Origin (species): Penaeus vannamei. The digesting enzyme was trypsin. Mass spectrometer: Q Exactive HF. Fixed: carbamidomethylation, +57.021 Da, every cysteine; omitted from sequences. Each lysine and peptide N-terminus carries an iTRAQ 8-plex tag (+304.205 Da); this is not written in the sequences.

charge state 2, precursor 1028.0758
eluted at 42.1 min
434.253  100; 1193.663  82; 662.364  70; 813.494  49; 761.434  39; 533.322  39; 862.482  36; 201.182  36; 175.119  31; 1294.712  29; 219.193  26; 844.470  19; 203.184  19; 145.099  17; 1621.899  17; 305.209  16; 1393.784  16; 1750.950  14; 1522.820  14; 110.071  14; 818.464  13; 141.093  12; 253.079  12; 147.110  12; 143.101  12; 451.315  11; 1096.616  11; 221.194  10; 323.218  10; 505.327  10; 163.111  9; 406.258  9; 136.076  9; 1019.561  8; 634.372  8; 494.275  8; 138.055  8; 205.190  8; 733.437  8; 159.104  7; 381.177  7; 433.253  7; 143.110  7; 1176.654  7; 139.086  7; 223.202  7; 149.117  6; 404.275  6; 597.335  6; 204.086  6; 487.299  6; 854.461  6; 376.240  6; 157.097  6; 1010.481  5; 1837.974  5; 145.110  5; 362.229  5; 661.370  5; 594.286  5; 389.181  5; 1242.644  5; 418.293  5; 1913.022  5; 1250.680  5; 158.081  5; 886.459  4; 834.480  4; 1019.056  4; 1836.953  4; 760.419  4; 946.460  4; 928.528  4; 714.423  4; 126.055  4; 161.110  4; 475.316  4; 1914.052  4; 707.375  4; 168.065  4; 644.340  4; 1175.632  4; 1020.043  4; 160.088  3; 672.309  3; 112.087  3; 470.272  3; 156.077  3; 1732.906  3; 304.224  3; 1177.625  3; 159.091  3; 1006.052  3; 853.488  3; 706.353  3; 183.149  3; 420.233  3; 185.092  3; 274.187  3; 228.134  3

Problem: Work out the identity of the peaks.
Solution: 175.119: y(1) +R, 274.187: y(2) +V, 487.299: y(4) +NV, 714.423: y(6) +NI, 813.494: y(7) +V, 928.528: y(8) +D, 1096.616: y(10) +PA, 1193.663: y(11) +P, 597.335: y(11)^2, 1294.712: y(12) +T, 1393.784: y(13) +V, 1522.820: y(14) +E, 1621.899: y(15) +V, 434.253: b(1) +E, 533.322: b(2) +V, 662.364: b(3) +E, 761.434: b(4) +V, 862.482: b(5) +T, 1242.644: b(9), 470.272: y(4)-NH3, 844.470: b(5)-H2O, 406.258: a(1), 505.327: a(2), 634.372: a(3), 733.437: a(4), 1019.561: precursor-NH3^2, 228.134: int(NI), 381.177: int(PPAD), 594.286: int(PPADVN), 112.087: Imm-R-NH3

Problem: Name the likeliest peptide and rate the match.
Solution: EVEVTPPADVNINVVR
Certainty: 99%

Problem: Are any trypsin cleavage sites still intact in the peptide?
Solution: No missed cleavages.